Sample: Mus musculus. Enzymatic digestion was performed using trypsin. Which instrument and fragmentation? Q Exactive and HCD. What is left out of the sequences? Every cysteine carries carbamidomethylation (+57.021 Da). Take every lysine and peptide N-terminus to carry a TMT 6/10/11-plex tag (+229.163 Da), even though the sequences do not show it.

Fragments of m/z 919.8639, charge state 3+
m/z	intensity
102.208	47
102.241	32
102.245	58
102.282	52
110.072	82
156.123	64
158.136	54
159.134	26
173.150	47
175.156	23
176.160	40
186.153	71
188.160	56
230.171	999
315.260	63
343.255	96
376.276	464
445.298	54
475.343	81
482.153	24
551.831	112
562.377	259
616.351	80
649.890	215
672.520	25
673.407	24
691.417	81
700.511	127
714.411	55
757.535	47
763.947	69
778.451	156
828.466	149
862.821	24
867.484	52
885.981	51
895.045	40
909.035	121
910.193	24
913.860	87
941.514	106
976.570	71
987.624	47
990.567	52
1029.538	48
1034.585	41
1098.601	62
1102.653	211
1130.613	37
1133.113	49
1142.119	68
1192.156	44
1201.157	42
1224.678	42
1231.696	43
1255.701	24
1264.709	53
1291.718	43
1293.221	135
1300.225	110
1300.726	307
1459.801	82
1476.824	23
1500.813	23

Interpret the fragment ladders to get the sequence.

The precursor, m/z 919.8639 with charge state 3+, has neutral mass 2756.570 Da.

y series, reading in from the C-terminus, initial value water plus a proton (19.018):
y1 376.276: +357.258 = K(+229.16)
y2 475.343: +99.067 = V
y3 562.377: +87.034 = S
y4 691.417: +129.040 = E
y5 778.451: +87.034 = S
y6 941.514: +163.063 = Y
Interval from the last y ion to the full peptide (MH+): 1816.06 = residues not identified by this step

b ions, from the N-terminus, starting at a proton (1.007):
b1 343.255: +342.248 = L/I with the terminal +229.16
b2 700.511: +357.256 = K(+229.16)
b3 757.535: +57.024 = G
b5 987.624: +230.089 = a mass that would fit E + T, or M + V
b6 1102.653: +115.029 = D
b7 1231.696: +129.043 = E
b9 1459.801: +228.105 = a mass that would fit D + L/I, or E + V, or M + P, or N + N

Joining the ladders at b 1459.801 and y 941.514: 357.27 = K(+229.16)

Result: LKG<230.089>DE<228.105>KYSESVK, incomplete where a mass is shown. Leu and Ile weigh the same, so both are written L.

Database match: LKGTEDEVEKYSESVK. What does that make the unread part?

TE weighs 230.090, for the gap of 230.089.
VE weighs 228.111, for the gap of 228.105.
Calculated mass 2756.562 Da; observed 2756.570 Da.

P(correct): 0.99
Peaks accounted for: 230.171 whole tag, 376.276 y1, 562.377 y3, 649.890 y7²⁺, 1102.653 b6, 778.451 y5, 828.466 y10²⁺, 700.511 b2, 909.035 b10²⁺, 551.831 b6²⁺, 941.514 y6, 343.255 b1, 913.860 p-H2O³⁺, 1459.801 b9, 691.417 y4, 475.343 y2, 616.351 b7²⁺, 763.947 y9²⁺, 1142.119 b14²⁺, 315.260 a1, 1098.601 b13²⁺, 714.411 y8²⁺, 990.567 b11²⁺, 885.981 y11²⁺, 1133.113 b14-H2O²⁺, 1029.538 y14²⁺, 757.535 b3, 987.624 b5, 1231.696 b7, 672.520 a2, 673.407 y4-H2O